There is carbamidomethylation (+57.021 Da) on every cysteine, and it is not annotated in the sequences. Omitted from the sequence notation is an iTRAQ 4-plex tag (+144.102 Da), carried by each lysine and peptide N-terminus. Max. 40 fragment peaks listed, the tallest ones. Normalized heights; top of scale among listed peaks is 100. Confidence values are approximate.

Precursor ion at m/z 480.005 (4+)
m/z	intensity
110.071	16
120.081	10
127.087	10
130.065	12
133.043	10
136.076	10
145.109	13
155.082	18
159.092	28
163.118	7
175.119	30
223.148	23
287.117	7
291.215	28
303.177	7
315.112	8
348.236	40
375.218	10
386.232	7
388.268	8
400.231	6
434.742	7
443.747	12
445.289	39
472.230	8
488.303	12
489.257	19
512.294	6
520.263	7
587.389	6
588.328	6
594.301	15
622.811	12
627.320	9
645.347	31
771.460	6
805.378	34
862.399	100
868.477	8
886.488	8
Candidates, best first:
- NRPSSISWDGLDPGK - 99%
PTMs: only the fixed ones | Formula: C78[13C]6H133N23[15N]2O26 | Theoretical neutral mass: 1915.9996 Da | Intensity explained: 36% | Bond coverage: 7 of 14 | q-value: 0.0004 | Protein: Phosphatidylethanolamine-binding protein 1 (Pebp1, P70296) | Residues: 48-62 | Observed mass: 1915.991 Da | Residues whose order the peaks leave open: N1-I6, W8-D9, L11-D12
Ion assignments: 291.215 -> y1 | 348.236 -> y2 | 445.289 -> y3 | 223.148 -> y3^2 | 400.231 -> b6^2 | 886.488 -> b7 | 443.747 -> b7^2 | 594.301 -> b9^2 | 622.811 -> b10^2 | 868.477 -> b7-18 | 434.742 -> b7-18^2 | 159.092 -> immonium W | 145.109 -> whole tag

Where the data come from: Species: Mus musculus. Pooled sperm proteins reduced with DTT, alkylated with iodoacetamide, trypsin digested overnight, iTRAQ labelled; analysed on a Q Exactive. Experimental condition: material: sperm; itraq mix: Cmtm4 knockout and wild type. enzyme=trypsin. Recorded on Q Exactive.